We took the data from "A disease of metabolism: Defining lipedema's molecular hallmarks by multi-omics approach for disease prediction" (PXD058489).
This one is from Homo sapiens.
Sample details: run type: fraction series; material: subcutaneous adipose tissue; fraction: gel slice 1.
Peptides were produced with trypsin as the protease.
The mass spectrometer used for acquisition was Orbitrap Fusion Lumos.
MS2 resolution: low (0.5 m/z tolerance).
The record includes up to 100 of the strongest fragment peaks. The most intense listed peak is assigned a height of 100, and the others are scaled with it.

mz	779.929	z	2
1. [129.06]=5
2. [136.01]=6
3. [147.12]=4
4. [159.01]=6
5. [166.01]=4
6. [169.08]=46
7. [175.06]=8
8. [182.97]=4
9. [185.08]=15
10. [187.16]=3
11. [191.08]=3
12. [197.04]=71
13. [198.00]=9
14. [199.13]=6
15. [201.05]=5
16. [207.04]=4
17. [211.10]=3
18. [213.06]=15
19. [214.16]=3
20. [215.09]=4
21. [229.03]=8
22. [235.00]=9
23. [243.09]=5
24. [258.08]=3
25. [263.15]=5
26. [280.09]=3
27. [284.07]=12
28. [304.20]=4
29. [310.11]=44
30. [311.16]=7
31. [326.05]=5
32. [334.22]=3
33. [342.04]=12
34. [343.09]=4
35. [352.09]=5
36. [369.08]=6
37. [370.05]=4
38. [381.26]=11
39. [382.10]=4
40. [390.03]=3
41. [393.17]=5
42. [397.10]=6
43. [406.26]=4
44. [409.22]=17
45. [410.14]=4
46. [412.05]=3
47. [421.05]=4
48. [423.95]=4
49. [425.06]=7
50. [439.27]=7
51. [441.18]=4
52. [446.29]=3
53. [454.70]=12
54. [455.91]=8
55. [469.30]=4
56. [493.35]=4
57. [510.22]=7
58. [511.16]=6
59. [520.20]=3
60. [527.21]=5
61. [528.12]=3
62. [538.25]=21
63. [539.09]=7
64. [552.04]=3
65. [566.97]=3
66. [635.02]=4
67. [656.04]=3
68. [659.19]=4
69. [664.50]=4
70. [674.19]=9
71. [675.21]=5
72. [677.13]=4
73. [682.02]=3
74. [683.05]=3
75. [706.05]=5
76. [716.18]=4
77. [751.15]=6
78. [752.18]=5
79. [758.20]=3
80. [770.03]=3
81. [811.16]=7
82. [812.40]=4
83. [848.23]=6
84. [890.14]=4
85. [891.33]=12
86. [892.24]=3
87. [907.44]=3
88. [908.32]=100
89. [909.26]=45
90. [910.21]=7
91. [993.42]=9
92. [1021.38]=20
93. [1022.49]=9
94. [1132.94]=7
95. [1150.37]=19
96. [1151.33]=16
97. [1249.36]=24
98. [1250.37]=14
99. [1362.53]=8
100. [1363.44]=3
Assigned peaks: 169.08 a2; 175.06 y1; 197.04 b2; 310.11 b3; 352.09 y3-NH3; 369.08 y3; 381.26 a4; 409.22 b4; 410.14 b4 M+1; 454.70 y8²⁺; 510.22 a5; 520.20 b5-H2O; 527.21 y5; 538.25 b5; 539.09 b5 M+1; 674.19 y6; 675.21 y6 M+1; 891.33 y8-NH3; 892.24 y8-NH3 M+1; 908.32 y8; 909.26 y8 M+1; 1021.38 y9; 1022.49 y9 M+1; 1150.37 y10; 1151.33 y10 M+1; 1249.36 y11; 1250.37 y11 M+1; 1362.53 y12; 1363.44 y12 M+1
Shortlist:
* PVIVEIPHFASHGR, 99%
Formula: C72H111N21O18; Calculated mass: 1557.8416 Da; Share of listed intensity explained: 60%; Source protein: Ankyrin-1 (ANK1, P16157)